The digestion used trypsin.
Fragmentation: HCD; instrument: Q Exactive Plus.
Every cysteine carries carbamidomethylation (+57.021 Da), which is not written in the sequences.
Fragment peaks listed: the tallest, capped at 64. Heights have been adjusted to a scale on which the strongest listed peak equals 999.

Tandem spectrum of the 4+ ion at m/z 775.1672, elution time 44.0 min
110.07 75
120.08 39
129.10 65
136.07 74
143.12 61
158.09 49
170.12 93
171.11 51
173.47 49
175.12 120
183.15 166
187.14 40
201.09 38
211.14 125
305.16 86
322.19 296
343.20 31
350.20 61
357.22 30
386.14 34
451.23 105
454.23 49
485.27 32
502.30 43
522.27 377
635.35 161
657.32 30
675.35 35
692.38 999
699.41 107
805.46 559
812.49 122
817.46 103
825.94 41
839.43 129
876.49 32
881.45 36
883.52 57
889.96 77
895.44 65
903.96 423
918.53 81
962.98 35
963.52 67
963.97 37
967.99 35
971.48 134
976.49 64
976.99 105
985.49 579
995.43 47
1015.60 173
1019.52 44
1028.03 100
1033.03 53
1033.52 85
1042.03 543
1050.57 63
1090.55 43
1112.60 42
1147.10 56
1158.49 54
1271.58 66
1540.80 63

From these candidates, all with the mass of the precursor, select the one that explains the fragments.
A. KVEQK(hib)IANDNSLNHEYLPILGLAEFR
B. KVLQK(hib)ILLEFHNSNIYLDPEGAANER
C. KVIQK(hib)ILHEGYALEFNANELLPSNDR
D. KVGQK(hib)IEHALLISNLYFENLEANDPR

Answer: A
Matching the b and y ions to the spectrum gives 24 for A, 1 for B, 1 for C and 1 for D.

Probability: 0.90
Assignments: 110.07 -> imm(H), 120.08 -> imm(F), 136.07 -> imm(Y), 143.12 -> internal-LG-CO, 158.09 -> y1-NH3+, 171.11 -> internal-LG, 175.12 -> y1+, 201.09 -> internal-AE, 211.14 -> b2-NH3+, 305.16 -> y2-NH3+, 322.19 -> y2+, 343.20 -> internal-QK(hib), 350.20 -> b5++, 357.22 -> b3+, 451.23 -> y3+, 485.27 -> b4+, 522.27 -> y4+, 635.35 -> y5+, 657.32 -> b16+++, 675.35 -> y6-NH3+, 692.38 -> y6+, 699.41 -> b5+, 805.46 -> y7+, 812.49 -> b6+, 839.43 -> b14++, 883.52 -> b7+, 895.44 -> b15-NH3++, 903.96 -> b15++, 918.53 -> y8+, 976.49 -> b16-H2O++, 976.99 -> b16-H2O++ isotope, 985.49 -> b16++, 1015.60 -> y9+, 1033.03 -> b17-H2O++, 1033.52 -> b17-NH3++, 1042.03 -> b17++, 1090.55 -> b18++, 1112.60 -> b9+, 1147.10 -> b19++, 1540.80 -> b13+